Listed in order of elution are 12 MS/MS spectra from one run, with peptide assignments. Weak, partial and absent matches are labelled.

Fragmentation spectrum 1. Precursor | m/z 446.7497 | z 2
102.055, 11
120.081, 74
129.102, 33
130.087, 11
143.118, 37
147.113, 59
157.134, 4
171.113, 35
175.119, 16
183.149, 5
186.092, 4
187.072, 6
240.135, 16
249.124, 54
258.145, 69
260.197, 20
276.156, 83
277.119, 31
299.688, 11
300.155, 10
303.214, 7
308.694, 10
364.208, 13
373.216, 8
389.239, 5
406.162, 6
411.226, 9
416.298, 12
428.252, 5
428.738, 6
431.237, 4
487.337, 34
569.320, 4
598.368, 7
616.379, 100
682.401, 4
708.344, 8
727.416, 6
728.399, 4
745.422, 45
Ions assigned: {"y1": 147.11, "y4": 487.34, "y5": 616.38, "y5++": 308.69, "y6": 745.42, "y6++": 373.22, "b2": 277.12, "b3": 406.16, "y1-H2O": 129.10, "y1-NH3": 130.09, "y5-H2O": 598.37, "y5-H2O++": 299.69, "y6-H2O": 727.42, "y6-NH3": 728.40, "y6-H2O++": 364.21, "a2": 249.12, "Imm-E": 102.06, "Imm-F": 120.08}
Top candidate: FEELRAK
Estimated probability: 55%

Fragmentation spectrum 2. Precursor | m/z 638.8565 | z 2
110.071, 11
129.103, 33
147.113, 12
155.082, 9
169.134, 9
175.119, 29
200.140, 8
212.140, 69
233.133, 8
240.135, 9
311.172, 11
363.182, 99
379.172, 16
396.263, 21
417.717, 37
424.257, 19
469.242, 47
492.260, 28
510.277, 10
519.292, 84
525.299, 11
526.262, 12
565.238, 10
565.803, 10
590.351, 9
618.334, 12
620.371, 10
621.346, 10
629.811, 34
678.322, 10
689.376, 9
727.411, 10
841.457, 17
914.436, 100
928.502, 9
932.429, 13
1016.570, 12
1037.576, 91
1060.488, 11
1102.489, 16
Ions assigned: no ion series assigned
Top candidate: no confident match

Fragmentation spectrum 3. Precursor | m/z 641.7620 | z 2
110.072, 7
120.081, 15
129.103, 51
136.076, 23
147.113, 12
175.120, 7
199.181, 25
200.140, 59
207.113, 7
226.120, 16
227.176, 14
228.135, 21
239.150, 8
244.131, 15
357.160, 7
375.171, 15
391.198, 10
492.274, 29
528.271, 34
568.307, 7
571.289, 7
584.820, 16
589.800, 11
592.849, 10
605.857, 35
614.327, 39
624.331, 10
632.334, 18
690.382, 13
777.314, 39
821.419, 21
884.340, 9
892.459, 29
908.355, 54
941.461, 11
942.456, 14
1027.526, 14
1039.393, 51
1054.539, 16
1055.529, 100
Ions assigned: no ion series assigned
Top candidate: no peptide assigned

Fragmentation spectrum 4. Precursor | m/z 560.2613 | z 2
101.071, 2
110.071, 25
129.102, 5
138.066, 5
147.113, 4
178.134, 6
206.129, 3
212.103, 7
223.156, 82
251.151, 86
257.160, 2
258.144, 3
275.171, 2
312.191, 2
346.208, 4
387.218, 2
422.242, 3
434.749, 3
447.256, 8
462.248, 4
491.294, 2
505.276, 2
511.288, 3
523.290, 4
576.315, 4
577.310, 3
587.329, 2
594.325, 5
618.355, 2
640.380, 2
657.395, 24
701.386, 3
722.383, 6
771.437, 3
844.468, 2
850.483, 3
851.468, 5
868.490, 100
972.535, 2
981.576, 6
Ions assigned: no ion series assigned
Top candidate: unassigned
Some peaks fit a peptide that may have been co-isolated: HLPNPLTAQK/2 at m/z 559.82, with y1 147.11, b2 251.15, y2 275.17, y3 346.21, y4 447.26, b4 462.25, y6 657.40, y7 771.44, b8 844.47, y8 868.49, y9 981.58

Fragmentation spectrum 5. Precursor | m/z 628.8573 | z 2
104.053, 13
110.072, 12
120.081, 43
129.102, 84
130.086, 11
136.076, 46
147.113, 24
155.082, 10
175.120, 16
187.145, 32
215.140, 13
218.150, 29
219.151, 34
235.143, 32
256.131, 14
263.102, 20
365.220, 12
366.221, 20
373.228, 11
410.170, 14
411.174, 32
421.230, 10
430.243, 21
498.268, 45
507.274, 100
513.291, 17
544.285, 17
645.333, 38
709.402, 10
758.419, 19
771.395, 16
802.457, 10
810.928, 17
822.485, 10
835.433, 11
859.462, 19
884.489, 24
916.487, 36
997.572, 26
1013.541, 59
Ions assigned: {"y1": 175.12, "y6": 771.40, "y7": 884.49, "y8": 997.57, "b3": 373.23, "Imm-M": 104.05}
Top candidate: MKIIQEIPER
Estimated probability: 80%

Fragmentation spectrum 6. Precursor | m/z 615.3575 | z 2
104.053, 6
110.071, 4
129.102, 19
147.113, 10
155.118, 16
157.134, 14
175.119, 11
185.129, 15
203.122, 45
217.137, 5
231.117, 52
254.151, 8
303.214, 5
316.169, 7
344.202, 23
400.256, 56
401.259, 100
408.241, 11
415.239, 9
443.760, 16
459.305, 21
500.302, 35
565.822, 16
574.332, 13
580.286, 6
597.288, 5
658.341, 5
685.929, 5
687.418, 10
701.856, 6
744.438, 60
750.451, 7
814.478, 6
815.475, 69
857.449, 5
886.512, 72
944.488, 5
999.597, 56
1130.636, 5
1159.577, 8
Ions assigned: no ion series assigned
Top candidate: unknown

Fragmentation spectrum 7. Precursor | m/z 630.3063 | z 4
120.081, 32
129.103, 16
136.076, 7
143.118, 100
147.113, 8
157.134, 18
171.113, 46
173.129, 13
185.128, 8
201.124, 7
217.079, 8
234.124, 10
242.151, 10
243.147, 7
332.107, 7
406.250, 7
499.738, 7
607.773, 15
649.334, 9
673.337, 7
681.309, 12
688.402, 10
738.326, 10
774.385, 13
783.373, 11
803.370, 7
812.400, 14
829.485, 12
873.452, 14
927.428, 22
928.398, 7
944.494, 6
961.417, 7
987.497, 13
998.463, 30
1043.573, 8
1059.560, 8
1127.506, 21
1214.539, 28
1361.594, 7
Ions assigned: no ion series assigned
Top candidate: unassigned

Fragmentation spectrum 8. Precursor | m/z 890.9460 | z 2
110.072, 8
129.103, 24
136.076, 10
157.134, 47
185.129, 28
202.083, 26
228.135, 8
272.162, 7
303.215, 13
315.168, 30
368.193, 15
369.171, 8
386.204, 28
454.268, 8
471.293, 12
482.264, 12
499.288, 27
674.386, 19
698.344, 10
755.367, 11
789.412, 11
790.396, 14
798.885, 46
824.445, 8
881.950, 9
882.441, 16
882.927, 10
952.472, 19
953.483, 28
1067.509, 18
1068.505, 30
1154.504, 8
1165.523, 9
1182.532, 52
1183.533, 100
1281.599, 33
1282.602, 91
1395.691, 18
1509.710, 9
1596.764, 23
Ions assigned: no ion series assigned
Top candidate: unidentified

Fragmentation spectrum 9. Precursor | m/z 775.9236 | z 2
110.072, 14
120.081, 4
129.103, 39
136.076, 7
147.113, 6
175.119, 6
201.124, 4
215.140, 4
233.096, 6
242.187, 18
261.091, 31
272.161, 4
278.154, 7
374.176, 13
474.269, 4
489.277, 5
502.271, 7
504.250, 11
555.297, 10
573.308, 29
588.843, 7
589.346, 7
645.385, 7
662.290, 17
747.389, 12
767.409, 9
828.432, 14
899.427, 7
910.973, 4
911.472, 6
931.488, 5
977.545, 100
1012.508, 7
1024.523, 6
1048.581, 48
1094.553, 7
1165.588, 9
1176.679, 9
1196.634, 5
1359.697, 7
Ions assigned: no ion series assigned
Top candidate: no reliable match
Some peaks fit a peptide that may have been co-isolated: MELKAPLSFSSALR/2 at m/z 775.44, with y1 175.12, b2 261.09, b3 374.18, b4 502.27, b5 573.31, y7 767.41, y9 977.55, y10 1048.58, y11 1176.68

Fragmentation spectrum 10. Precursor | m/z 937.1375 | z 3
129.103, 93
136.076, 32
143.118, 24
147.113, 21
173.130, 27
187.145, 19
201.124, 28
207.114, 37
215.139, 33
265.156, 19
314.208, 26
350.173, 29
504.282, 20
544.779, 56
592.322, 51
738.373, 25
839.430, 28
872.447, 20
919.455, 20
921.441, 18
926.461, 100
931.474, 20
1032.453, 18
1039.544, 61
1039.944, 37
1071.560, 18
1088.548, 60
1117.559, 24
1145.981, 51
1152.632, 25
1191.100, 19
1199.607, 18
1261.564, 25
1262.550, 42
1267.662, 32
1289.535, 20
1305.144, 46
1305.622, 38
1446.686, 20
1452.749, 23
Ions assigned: no ion series assigned
Top candidate: no peptide assigned

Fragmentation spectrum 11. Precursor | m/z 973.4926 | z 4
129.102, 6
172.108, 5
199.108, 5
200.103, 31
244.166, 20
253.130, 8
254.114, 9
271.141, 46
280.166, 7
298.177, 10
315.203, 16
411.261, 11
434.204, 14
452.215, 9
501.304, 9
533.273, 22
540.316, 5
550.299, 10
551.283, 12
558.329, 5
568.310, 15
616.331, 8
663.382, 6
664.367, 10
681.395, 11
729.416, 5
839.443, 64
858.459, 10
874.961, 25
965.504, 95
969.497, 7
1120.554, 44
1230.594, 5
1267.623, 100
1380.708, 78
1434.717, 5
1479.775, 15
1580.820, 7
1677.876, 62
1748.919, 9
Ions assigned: no ion series assigned
Top candidate: no reliable match

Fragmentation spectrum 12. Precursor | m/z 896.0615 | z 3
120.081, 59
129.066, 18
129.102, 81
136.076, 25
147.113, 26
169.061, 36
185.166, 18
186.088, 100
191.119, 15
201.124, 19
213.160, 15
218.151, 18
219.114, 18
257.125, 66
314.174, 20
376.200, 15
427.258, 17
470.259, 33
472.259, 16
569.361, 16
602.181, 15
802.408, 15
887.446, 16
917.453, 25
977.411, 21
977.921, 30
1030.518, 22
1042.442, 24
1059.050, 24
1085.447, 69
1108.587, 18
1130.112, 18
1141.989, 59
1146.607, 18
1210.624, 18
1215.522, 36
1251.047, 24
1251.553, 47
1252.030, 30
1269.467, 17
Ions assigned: no ion series assigned
Top candidate: no peptide assigned

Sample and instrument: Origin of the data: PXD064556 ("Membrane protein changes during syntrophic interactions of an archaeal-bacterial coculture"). Species in the dataset: Nitratidesulfovibrio vulgaris str. Hildenborough and Methanococcus maripaludis S2. Sample conditions: treatment: monoculture; material: whole cells; medium: CCMA medium, anaerobic, 37 °C; time: stationary phase. Proteins were digested with trypsin. Instrument: Orbitrap Exploris 480 (fragmentation by HCD).